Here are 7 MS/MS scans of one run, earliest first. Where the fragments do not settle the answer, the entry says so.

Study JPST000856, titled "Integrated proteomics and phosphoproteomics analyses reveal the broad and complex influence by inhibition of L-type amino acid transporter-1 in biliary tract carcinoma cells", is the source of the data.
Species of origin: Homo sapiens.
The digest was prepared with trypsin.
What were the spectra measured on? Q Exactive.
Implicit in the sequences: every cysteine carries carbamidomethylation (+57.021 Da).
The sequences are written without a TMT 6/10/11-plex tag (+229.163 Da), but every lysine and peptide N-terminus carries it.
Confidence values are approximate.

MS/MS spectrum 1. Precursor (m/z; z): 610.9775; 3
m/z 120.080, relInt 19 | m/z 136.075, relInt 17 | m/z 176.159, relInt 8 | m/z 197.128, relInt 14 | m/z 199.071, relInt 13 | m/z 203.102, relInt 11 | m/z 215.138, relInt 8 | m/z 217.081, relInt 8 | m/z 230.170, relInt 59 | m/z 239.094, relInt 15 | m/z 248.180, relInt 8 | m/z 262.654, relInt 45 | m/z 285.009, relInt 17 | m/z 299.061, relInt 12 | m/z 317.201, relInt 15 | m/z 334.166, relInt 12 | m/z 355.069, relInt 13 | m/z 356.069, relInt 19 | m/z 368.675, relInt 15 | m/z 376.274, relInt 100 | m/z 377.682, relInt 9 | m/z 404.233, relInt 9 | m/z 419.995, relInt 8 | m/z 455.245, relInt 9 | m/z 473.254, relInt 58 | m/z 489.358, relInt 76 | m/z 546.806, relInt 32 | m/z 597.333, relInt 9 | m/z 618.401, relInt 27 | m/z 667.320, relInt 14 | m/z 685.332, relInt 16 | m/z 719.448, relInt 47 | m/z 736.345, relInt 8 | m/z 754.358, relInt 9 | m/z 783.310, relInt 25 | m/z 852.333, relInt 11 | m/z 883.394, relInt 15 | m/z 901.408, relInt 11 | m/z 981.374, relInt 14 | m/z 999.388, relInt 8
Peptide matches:
#1 SSS(ph)PDSEITELK: high
Ion assignments:
m/z 120.080, relInt 19, assignment ? | m/z 136.075, relInt 17, assignment ? | m/z 176.159, relInt 8, assignment ? | m/z 197.128, relInt 14, assignment int(IT-18) | m/z 199.071, relInt 13, assignment int(SE-18) | m/z 203.102, relInt 11, assignment ? | m/z 215.138, relInt 8, assignment int(IT) | m/z 217.081, relInt 8, assignment int(SE) | m/z 230.170, relInt 59, assignment whole tag | m/z 239.094, relInt 15, assignment ? | m/z 248.180, relInt 8, assignment ? | m/z 262.654, relInt 45, assignment ? | m/z 285.009, relInt 17, assignment ? | m/z 299.061, relInt 12, assignment ? | m/z 317.201, relInt 15, assignment b1 | m/z 334.166, relInt 12, assignment ? | m/z 355.069, relInt 13, assignment ? | m/z 356.069, relInt 19, assignment ? | m/z 368.675, relInt 15, assignment ? | m/z 376.274, relInt 100, assignment y1 | m/z 377.682, relInt 9, assignment ? | m/z 404.233, relInt 9, assignment b2 | m/z 419.995, relInt 8, assignment ? | m/z 455.245, relInt 9, assignment ? | m/z 473.254, relInt 58, assignment b3-98 | m/z 489.358, relInt 76, assignment y2 | m/z 546.806, relInt 32, assignment ? | m/z 597.333, relInt 9, assignment ? | m/z 618.401, relInt 27, assignment y3 | m/z 667.320, relInt 14, assignment ? | m/z 685.332, relInt 16, assignment b5-98 | m/z 719.448, relInt 47, assignment y4 | m/z 736.345, relInt 8, assignment ? | m/z 754.358, relInt 9, assignment ? | m/z 783.310, relInt 25, assignment b5 | m/z 852.333, relInt 11, assignment b6-18 | m/z 883.394, relInt 15, assignment ? | m/z 901.408, relInt 11, assignment b7-98 | m/z 981.374, relInt 14, assignment b7-18 | m/z 999.388, relInt 8, assignment b7

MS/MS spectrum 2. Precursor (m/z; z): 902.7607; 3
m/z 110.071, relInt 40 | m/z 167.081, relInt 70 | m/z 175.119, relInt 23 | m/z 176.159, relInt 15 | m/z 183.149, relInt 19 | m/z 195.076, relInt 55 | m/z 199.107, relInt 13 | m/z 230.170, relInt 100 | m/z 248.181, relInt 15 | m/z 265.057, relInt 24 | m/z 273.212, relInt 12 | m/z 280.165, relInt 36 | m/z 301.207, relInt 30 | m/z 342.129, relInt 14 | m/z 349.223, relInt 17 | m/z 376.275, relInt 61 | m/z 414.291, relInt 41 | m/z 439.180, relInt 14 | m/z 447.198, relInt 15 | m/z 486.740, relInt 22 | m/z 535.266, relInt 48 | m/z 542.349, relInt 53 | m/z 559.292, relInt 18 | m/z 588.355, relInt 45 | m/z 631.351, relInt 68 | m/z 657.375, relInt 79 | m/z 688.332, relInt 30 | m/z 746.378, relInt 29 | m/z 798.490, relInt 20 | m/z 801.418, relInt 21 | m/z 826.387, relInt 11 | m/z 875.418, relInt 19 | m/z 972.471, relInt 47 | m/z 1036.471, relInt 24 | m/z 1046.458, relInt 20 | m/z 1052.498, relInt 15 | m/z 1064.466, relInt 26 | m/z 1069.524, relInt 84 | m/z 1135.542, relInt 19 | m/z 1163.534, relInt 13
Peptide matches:
#1 ALQN(deam)CCS(ph)VPSPLPPEDAGTGGLR: fairly high
Ion assignments:
m/z 110.071, relInt 40, assignment ? | m/z 167.081, relInt 70, assignment ? | m/z 175.119, relInt 23, assignment y1 | m/z 176.159, relInt 15, assignment ? | m/z 183.149, relInt 19, assignment ? | m/z 195.076, relInt 55, assignment ? | m/z 199.107, relInt 13, assignment ? | m/z 230.170, relInt 100, assignment whole tag | m/z 248.181, relInt 15, assignment ? | m/z 265.057, relInt 24, assignment ? | m/z 273.212, relInt 12, assignment a1 | m/z 280.165, relInt 36, assignment ? | m/z 301.207, relInt 30, assignment b1 | m/z 342.129, relInt 14, assignment int(PED) | m/z 349.223, relInt 17, assignment ? | m/z 376.275, relInt 61, assignment ? | m/z 414.291, relInt 41, assignment b2 | m/z 439.180, relInt 14, assignment int(PPED) | m/z 447.198, relInt 15, assignment ? | m/z 486.740, relInt 22, assignment y10(2+) | m/z 535.266, relInt 48, assignment y11(2+) | m/z 542.349, relInt 53, assignment b3 | m/z 559.292, relInt 18, assignment ? | m/z 588.355, relInt 45, assignment ? | m/z 631.351, relInt 68, assignment y7 | m/z 657.375, relInt 79, assignment b4 | m/z 688.332, relInt 30, assignment ? | m/z 746.378, relInt 29, assignment y8 | m/z 798.490, relInt 20, assignment ? | m/z 801.418, relInt 21, assignment ? | m/z 826.387, relInt 11, assignment ? | m/z 875.418, relInt 19, assignment y9 | m/z 972.471, relInt 47, assignment y10 | m/z 1036.471, relInt 24, assignment ? | m/z 1046.458, relInt 20, assignment b7-98 | m/z 1052.498, relInt 15, assignment y11-17 | m/z 1064.466, relInt 26, assignment ? | m/z 1069.524, relInt 84, assignment y11 | m/z 1135.542, relInt 19, assignment ? | m/z 1163.534, relInt 13, assignment ?

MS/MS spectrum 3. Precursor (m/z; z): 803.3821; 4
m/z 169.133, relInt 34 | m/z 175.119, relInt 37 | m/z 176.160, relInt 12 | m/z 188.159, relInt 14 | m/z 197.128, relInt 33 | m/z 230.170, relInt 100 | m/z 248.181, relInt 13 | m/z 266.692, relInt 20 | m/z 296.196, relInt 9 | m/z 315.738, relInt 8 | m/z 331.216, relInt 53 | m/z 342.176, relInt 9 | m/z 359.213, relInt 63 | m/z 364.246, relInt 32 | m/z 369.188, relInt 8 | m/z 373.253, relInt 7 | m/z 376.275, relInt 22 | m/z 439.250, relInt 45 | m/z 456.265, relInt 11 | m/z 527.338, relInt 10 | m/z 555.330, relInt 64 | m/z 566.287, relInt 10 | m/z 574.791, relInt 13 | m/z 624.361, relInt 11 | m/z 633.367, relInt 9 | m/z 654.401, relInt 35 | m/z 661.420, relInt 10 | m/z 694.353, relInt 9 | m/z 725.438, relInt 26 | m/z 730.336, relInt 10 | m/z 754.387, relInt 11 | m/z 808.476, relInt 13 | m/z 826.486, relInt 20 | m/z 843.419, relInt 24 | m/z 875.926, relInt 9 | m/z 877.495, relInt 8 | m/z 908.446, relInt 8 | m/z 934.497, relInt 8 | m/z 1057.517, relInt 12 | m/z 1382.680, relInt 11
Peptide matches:
#1 EPVVATVALTEARDS(ph)DS(ph)SDTDEKR as its M+1 isotope: very low
#2 EPVVATVALT(ph)EARDSDS(ph)SDTDEKR as its M+1 isotope: very low
#3 EPVVATVALTEARDS(ph)DSS(ph)DTDEKR as its M+1 isotope: very low
#4 EPVVATVALT(ph)EARDSDSS(ph)DTDEKR as its M+1 isotope: very low
Positional isomers that this scan does not fully resolve.
Ion assignments for the leading candidate:
m/z 169.133, relInt 34, assignment int(PV-28) | m/z 175.119, relInt 37, assignment y1 | m/z 176.160, relInt 12, assignment ? | m/z 188.159, relInt 14, assignment ? | m/z 197.128, relInt 33, assignment int(PV) | m/z 230.170, relInt 100, assignment whole tag | m/z 248.181, relInt 13, assignment ? | m/z 266.692, relInt 20, assignment y2(2+) | m/z 296.196, relInt 9, assignment int(PVV) | m/z 315.738, relInt 8, assignment ? | m/z 331.216, relInt 53, assignment y3(2+) | m/z 342.176, relInt 9, assignment ? | m/z 359.213, relInt 63, assignment b1 | m/z 364.246, relInt 32, assignment ? | m/z 369.188, relInt 8, assignment ? | m/z 373.253, relInt 7, assignment ? | m/z 376.275, relInt 22, assignment ? | m/z 439.250, relInt 45, assignment y5(2+) | m/z 456.265, relInt 11, assignment b2 | m/z 527.338, relInt 10, assignment a3 | m/z 555.330, relInt 64, assignment b3 | m/z 566.287, relInt 10, assignment ? | m/z 574.791, relInt 13, assignment y8-98(2+) | m/z 624.361, relInt 11, assignment ? | m/z 633.367, relInt 9, assignment ? | m/z 654.401, relInt 35, assignment b4 | m/z 661.420, relInt 10, assignment y3 | m/z 694.353, relInt 9, assignment ? | m/z 725.438, relInt 26, assignment b5 | m/z 730.336, relInt 10, assignment ? | m/z 754.387, relInt 11, assignment ? | m/z 808.476, relInt 13, assignment b6-18 | m/z 826.486, relInt 20, assignment b6 | m/z 843.419, relInt 24, assignment ? | m/z 875.926, relInt 9, assignment ? | m/z 877.495, relInt 8, assignment y5 | m/z 908.446, relInt 8, assignment ? | m/z 934.497, relInt 8, assignment ? | m/z 1057.517, relInt 12, assignment ? | m/z 1382.680, relInt 11, assignment ?

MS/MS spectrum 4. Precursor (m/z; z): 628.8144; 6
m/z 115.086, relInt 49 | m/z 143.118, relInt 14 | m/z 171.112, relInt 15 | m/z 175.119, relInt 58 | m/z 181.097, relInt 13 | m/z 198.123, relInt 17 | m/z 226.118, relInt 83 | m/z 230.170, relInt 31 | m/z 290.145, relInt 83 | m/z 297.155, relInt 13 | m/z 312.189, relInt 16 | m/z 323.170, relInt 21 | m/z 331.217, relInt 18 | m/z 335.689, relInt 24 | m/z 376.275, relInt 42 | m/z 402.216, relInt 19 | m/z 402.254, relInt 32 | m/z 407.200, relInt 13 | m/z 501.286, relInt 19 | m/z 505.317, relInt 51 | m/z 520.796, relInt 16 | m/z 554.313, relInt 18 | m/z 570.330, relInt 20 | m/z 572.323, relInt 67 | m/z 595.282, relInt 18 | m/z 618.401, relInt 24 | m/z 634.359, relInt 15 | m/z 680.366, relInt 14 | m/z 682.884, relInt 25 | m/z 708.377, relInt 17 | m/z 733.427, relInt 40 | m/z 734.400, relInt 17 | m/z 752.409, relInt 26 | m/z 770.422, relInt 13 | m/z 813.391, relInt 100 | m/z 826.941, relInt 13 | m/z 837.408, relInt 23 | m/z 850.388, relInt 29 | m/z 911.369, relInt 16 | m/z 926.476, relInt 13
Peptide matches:
#1 TAST(ph)PTPPQTGGGLEPQAN(deam)GETPQVAVIVRPDDR as its M+1 isotope: low
#2 TAST(ph)PTPPQTGGGLEPQANGETPQVAVIVRPDDR as its M+2 isotope: very low
#3 TAS(ph)TPTPPQTGGGLEPQANGETPQVAVIVRPDDR as its M+2 isotope: very low
Ion assignments for the leading candidate:
m/z 115.086, relInt 49, assignment ? | m/z 143.118, relInt 14, assignment ? | m/z 171.112, relInt 15, assignment ? | m/z 175.119, relInt 58, assignment y1 | m/z 181.097, relInt 13, assignment ? | m/z 198.123, relInt 17, assignment ? | m/z 226.118, relInt 83, assignment ? | m/z 230.170, relInt 31, assignment whole tag | m/z 290.145, relInt 83, assignment y2 | m/z 297.155, relInt 13, assignment int(PQA) | m/z 312.189, relInt 16, assignment ? | m/z 323.170, relInt 21, assignment int(PPQ) | m/z 331.217, relInt 18, assignment b1 | m/z 335.689, relInt 24, assignment ? | m/z 376.275, relInt 42, assignment ? | m/z 402.216, relInt 19, assignment ? | m/z 402.254, relInt 32, assignment b2 | m/z 407.200, relInt 13, assignment ? | m/z 501.286, relInt 19, assignment ? | m/z 505.317, relInt 51, assignment ? | m/z 520.796, relInt 16, assignment y9(2+) | m/z 554.313, relInt 18, assignment ? | m/z 570.330, relInt 20, assignment y10(2+) | m/z 572.323, relInt 67, assignment b4-98 | m/z 595.282, relInt 18, assignment ? | m/z 618.401, relInt 24, assignment ? | m/z 634.359, relInt 15, assignment y11(2+) | m/z 680.366, relInt 14, assignment ? | m/z 682.884, relInt 25, assignment y12(2+) | m/z 708.377, relInt 17, assignment ? | m/z 733.427, relInt 40, assignment ? | m/z 734.400, relInt 17, assignment ? | m/z 752.409, relInt 26, assignment ? | m/z 770.422, relInt 13, assignment b6-98 | m/z 813.391, relInt 100, assignment ? | m/z 826.941, relInt 13, assignment ? | m/z 837.408, relInt 23, assignment ? | m/z 850.388, relInt 29, assignment b6-18 | m/z 911.369, relInt 16, assignment ? | m/z 926.476, relInt 13, assignment ?

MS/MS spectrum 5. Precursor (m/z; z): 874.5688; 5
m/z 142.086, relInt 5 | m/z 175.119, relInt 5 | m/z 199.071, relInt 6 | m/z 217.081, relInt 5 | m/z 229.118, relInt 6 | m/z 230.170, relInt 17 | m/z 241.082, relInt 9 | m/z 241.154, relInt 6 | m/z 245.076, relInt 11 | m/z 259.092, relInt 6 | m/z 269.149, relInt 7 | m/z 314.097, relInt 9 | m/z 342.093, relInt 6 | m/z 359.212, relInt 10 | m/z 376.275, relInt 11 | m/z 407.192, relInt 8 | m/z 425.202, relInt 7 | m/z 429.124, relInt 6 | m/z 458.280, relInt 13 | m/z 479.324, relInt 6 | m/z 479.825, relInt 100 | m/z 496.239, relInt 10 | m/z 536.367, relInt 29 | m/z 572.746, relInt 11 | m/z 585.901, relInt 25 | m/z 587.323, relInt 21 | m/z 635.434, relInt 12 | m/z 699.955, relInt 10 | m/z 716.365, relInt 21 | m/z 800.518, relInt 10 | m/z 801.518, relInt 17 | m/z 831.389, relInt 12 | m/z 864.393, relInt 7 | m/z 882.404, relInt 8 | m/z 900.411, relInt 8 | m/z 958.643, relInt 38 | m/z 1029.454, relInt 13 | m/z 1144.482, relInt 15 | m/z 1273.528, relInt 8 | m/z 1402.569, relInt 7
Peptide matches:
#1 EVEEDS(ph)EDEEMS(ph)EDEEDDS(ph)SGEEVVIPQKK: very low
#2 EVEEDS(ph)EDEEMS(ph)EDEEDDSS(ph)GEEVVIPQKK: very low
#3 EVEEDS(ph)EDEEMSEDEEDDS(ph)S(ph)GEEVVIPQKK: very low
Positional isomers that this scan does not fully resolve.
Ion assignments for the leading candidate:
m/z 142.086, relInt 5, assignment ? | m/z 175.119, relInt 5, assignment ? | m/z 199.071, relInt 6, assignment ? | m/z 217.081, relInt 5, assignment int(ED-28) | m/z 229.118, relInt 6, assignment int(VE) | m/z 230.170, relInt 17, assignment whole tag | m/z 241.082, relInt 9, assignment int(EE-18) | m/z 241.154, relInt 6, assignment ? | m/z 245.076, relInt 11, assignment int(ED) | m/z 259.092, relInt 6, assignment int(EE) | m/z 269.149, relInt 7, assignment ? | m/z 314.097, relInt 9, assignment ? | m/z 342.093, relInt 6, assignment ? | m/z 359.212, relInt 10, assignment b1 | m/z 376.275, relInt 11, assignment y1 | m/z 407.192, relInt 8, assignment ? | m/z 425.202, relInt 7, assignment ? | m/z 429.124, relInt 6, assignment ? | m/z 458.280, relInt 13, assignment b2 | m/z 479.324, relInt 6, assignment ? | m/z 479.825, relInt 100, assignment y4(2+) | m/z 496.239, relInt 10, assignment ? | m/z 536.367, relInt 29, assignment y5(2+) | m/z 572.746, relInt 11, assignment ? | m/z 585.901, relInt 25, assignment y6(2+) | m/z 587.323, relInt 21, assignment b3 | m/z 635.434, relInt 12, assignment y7(2+) | m/z 699.955, relInt 10, assignment y8(2+) | m/z 716.365, relInt 21, assignment b4 | m/z 800.518, relInt 10, assignment ? | m/z 801.518, relInt 17, assignment ? | m/z 831.389, relInt 12, assignment b5 | m/z 864.393, relInt 7, assignment ? | m/z 882.404, relInt 8, assignment ? | m/z 900.411, relInt 8, assignment b6-98 | m/z 958.643, relInt 38, assignment y4 | m/z 1029.454, relInt 13, assignment b7-98 | m/z 1144.482, relInt 15, assignment b8-98 | m/z 1273.528, relInt 8, assignment b9-98 | m/z 1402.569, relInt 7, assignment b10-98

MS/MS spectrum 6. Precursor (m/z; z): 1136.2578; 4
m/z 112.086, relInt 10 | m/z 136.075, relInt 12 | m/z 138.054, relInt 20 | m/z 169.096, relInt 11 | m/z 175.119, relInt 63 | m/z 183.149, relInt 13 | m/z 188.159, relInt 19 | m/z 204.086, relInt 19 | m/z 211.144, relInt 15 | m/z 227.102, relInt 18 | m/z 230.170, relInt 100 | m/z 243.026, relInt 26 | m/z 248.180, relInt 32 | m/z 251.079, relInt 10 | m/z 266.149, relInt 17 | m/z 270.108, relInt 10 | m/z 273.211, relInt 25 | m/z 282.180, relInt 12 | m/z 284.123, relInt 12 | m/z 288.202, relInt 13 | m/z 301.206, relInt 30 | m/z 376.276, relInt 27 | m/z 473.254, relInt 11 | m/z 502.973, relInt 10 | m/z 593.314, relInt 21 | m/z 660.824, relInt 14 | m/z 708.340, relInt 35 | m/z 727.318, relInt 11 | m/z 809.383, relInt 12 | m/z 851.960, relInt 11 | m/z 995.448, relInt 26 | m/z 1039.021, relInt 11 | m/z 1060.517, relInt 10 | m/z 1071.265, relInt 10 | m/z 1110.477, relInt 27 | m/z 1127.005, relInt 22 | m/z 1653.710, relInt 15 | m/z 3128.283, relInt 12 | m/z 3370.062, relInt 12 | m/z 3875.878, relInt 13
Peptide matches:
#1 AYEDTADDGGELADERPAFPM(ox)VTAPLAQPERGS(ph)MGS(ph)LDR as its M+1 isotope: very low
#2 AYEDTADDGGELADERPAFPMVT(ph)APLAQPERGS(ph)M(ox)GSLDR as its M+1 isotope: very low
#3 AYEDTADDGGELADERPAFPM(ox)VT(ph)APLAQPERGSMGS(ph)LDR as its M+1 isotope: very low
#4 AYEDTADDGGELADERPAFPM(ox)VT(ph)APLAQPERGS(ph)MGSLDR as its M+1 isotope: very low
Positional isomers that this scan does not fully resolve.
Ion assignments for the leading candidate:
m/z 112.086, relInt 10, assignment Imm-R-17 | m/z 136.075, relInt 12, assignment Imm-Y | m/z 138.054, relInt 20, assignment ? | m/z 169.096, relInt 11, assignment ? | m/z 175.119, relInt 63, assignment y1 | m/z 183.149, relInt 13, assignment ? | m/z 188.159, relInt 19, assignment ? | m/z 204.086, relInt 19, assignment ? | m/z 211.144, relInt 15, assignment ? | m/z 227.102, relInt 18, assignment ? | m/z 230.170, relInt 100, assignment whole tag | m/z 243.026, relInt 26, assignment ? | m/z 248.180, relInt 32, assignment ? | m/z 251.079, relInt 10, assignment ? | m/z 266.149, relInt 17, assignment ? | m/z 270.108, relInt 10, assignment ? | m/z 273.211, relInt 25, assignment a1 | m/z 282.180, relInt 12, assignment int(APL) | m/z 284.123, relInt 12, assignment ? | m/z 288.202, relInt 13, assignment ? | m/z 301.206, relInt 30, assignment b1 | m/z 376.276, relInt 27, assignment ? | m/z 473.254, relInt 11, assignment ? | m/z 502.973, relInt 10, assignment ? | m/z 593.314, relInt 21, assignment b3 | m/z 660.824, relInt 14, assignment ? | m/z 708.340, relInt 35, assignment b4 | m/z 727.318, relInt 11, assignment ? | m/z 809.383, relInt 12, assignment b5 | m/z 851.960, relInt 11, assignment ? | m/z 995.448, relInt 26, assignment b7 | m/z 1039.021, relInt 11, assignment ? | m/z 1060.517, relInt 10, assignment ? | m/z 1071.265, relInt 10, assignment ? | m/z 1110.477, relInt 27, assignment b8 | m/z 1127.005, relInt 22, assignment b19(2+) | m/z 1653.710, relInt 15, assignment ? | m/z 3128.283, relInt 12, assignment ? | m/z 3370.062, relInt 12, assignment ? | m/z 3875.878, relInt 13, assignment ?

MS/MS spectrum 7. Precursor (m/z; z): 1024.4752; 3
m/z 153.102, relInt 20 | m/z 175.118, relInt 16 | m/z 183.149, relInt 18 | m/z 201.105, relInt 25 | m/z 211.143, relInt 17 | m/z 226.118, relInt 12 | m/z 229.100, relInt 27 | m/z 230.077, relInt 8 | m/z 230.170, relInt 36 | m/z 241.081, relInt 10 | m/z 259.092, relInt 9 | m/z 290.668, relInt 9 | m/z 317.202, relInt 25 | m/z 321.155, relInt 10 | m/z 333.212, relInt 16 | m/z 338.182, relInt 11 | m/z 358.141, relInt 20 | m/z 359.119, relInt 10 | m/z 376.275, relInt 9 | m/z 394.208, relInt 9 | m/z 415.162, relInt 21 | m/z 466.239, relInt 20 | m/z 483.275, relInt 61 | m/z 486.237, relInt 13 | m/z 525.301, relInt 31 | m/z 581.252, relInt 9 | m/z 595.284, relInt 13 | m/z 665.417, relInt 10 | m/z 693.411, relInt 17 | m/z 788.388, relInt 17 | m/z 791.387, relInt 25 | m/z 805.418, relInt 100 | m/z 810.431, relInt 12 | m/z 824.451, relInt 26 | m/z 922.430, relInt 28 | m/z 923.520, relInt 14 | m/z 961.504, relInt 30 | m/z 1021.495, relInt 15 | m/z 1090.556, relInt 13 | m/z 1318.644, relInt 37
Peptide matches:
#1 SPS(ph)PLMVVDNEEEPM(ox)EGVPLEQYR as its M+1 isotope: high
Ion assignments:
m/z 153.102, relInt 20, assignment ? | m/z 175.118, relInt 16, assignment y1 | m/z 183.149, relInt 18, assignment int(PL-28) | m/z 201.105, relInt 25, assignment ? | m/z 211.143, relInt 17, assignment int(PL) | m/z 226.118, relInt 12, assignment ? | m/z 229.100, relInt 27, assignment ? | m/z 230.077, relInt 8, assignment int(DN) | m/z 230.170, relInt 36, assignment whole tag | m/z 241.081, relInt 10, assignment int(EE-18) | m/z 259.092, relInt 9, assignment int(EE) | m/z 290.668, relInt 9, assignment ? | m/z 317.202, relInt 25, assignment b1 | m/z 321.155, relInt 10, assignment y2-17 | m/z 333.212, relInt 16, assignment ? | m/z 338.182, relInt 11, assignment y2 | m/z 358.141, relInt 20, assignment ? | m/z 359.119, relInt 10, assignment int(DNE) | m/z 376.275, relInt 9, assignment ? | m/z 394.208, relInt 9, assignment y6-18(2+) | m/z 415.162, relInt 21, assignment ? | m/z 466.239, relInt 20, assignment y3 | m/z 483.275, relInt 61, assignment b3-98 | m/z 486.237, relInt 13, assignment ? | m/z 525.301, relInt 31, assignment ? | m/z 581.252, relInt 9, assignment b3 | m/z 595.284, relInt 13, assignment y4 | m/z 665.417, relInt 10, assignment ? | m/z 693.411, relInt 17, assignment b5-98 | m/z 788.388, relInt 17, assignment y6-17 | m/z 791.387, relInt 25, assignment b5 | m/z 805.418, relInt 100, assignment y6 | m/z 810.431, relInt 12, assignment ? | m/z 824.451, relInt 26, assignment b6-98 | m/z 922.430, relInt 28, assignment b6 | m/z 923.520, relInt 14, assignment b7-98 | m/z 961.504, relInt 30, assignment y8 | m/z 1021.495, relInt 15, assignment b7 | m/z 1090.556, relInt 13, assignment y9 | m/z 1318.644, relInt 37, assignment ?